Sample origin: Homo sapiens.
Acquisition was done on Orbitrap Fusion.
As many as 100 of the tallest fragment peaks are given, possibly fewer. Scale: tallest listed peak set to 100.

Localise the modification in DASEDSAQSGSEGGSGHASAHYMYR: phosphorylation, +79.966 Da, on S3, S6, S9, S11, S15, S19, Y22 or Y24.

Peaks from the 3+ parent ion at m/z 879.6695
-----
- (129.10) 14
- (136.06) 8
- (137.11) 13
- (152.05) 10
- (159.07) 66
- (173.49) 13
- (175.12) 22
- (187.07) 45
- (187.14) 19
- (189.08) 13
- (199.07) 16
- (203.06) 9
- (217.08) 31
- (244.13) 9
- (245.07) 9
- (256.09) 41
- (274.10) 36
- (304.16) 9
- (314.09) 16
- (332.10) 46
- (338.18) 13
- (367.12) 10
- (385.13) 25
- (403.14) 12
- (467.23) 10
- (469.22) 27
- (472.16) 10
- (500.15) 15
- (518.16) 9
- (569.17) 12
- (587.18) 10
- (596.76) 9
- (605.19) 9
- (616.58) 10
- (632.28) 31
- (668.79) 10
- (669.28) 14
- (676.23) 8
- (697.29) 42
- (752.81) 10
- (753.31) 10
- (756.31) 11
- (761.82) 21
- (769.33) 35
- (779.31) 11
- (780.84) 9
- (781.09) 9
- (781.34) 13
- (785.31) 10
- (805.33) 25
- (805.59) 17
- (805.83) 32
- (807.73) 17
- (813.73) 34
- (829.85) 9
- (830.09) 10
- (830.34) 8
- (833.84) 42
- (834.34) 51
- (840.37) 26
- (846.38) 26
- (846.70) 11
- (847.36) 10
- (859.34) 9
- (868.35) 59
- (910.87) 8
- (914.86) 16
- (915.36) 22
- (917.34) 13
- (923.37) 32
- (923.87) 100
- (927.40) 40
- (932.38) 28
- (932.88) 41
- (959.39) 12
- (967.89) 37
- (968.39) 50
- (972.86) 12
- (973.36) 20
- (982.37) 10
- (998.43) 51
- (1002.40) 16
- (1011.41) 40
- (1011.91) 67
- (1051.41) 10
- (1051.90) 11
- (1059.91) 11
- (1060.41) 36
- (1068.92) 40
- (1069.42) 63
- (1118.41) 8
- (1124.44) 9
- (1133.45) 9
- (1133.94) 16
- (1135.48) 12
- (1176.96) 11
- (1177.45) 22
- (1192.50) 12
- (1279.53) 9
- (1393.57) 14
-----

The location is S9: DASEDSAQS(ph)GSEGGSGHASAHYMYR. Compatible with y15^2+ at 805.33 and y16^2+ at 833.84: S9. Not compatible: S11. Take b6 at 605.19, b7 at 676.23 and y17^2+ at 917.34: this evidence fits S9 and not S6. Putting the modification on S9 matches b3 at 274.10, y17^2+ at 917.34 and y20^2+ at 1060.41; putting it on S3 does not.

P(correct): 98%
Assignments: 1011.91 [y20-H3PO4^2+ 13C], 159.07 [a2], 1069.42 [y21-H3PO4^2+ 13C], 868.35 [y17-H3PO4^2+], 834.34 [y16^2+ 13C], 998.43 [y8], 968.39 [y19-H3PO4^2+ 13C], 332.10 [internal-SED], 187.07 [b2], 697.29 [y13^2+], 833.84 [y16^2+], 256.09 [b3-H2O], 932.88 [y18-H3PO4^2+ 13C], 1068.92 [y21-H3PO4^2+], 927.40 [y7], 1011.41 [y20-H3PO4^2+], 967.89 [y19-H3PO4^2+], 1060.41 [y20^2+], 274.10 [b3], 769.33 [y5], 805.83 [y15^2+ 13C], 632.28 [y4], 217.08 [internal-SE], 932.38 [y18-H3PO4^2+], 469.22 [y3], 840.37 [y6], 385.13 [b4-H2O], 805.33 [y15^2+], 175.12 [y1], 1177.45 [y23-H3PO4^2+ 13C], 761.82 [y14^2+], 973.36 [y18-NH3^2+ 13C], 199.07 [internal-SE-H2O], 314.09 [internal-SED-H2O], 1133.94 [y22-H3PO4^2+ 13C], 500.15 [b5-H2O], 669.28 [y12^2+ 13C], 1393.57 [y13], 189.08 [internal-SE-CO], 338.18 [y2], 917.34 [y17^2+], 1135.48 [y9], 972.86 [y18-NH3^2+], 1192.50 [y10], 403.14 [b4], 1176.96 [y23-H3PO4^2+], 1051.90 [y20-NH3^2+], 1051.41 [y20-H2O^2+], 753.31 [y14-NH3^2+], 668.79 [y12^2+], 587.18 [b6-H2O], 752.81 [y14-H2O^2+], 1279.53 [y11], 518.16 [b5], 245.07 [internal-ED], 605.19 [b6], 1133.45 [y22-H3PO4^2+], 203.06 [internal-DS], 596.76 [y10^2+], 676.23 [b7]